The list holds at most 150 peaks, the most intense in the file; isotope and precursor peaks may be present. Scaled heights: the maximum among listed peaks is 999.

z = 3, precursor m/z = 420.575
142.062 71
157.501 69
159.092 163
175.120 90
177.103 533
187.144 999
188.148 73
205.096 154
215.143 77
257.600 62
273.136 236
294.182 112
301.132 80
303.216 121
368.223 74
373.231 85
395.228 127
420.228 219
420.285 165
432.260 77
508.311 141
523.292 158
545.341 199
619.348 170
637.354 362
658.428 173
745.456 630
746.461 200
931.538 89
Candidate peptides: {"TINWSLLEKR": 0.99}
Mods: none | Calculated monoisotopic mass: 1258.7034 Da | Matched intensity: 60% | Bonds covered: 8 of 9 | Protein match: Protein kinase C delta type (Prkcd, P28867) | Taxon: Mus musculus | Order not shown by the fragments: T1-I2
Fragment annotation:
mz,ion
175.120,y1
303.216,y2
432.260,y3
545.341,y4
658.428,y5
745.456,y6
373.231,y6^2+
931.538,y7
523.292,y8^2+
215.143,b2
187.144,a2
273.136,int NW-28
301.132,int NW
159.092,Imm-W
188.148,a2 M+1
746.461,y6 M+1

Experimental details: organism=Mus musculus. The digest was prepared with trypsin. Spectra from Orbitrap Exploris 480, fragmentation method HCD.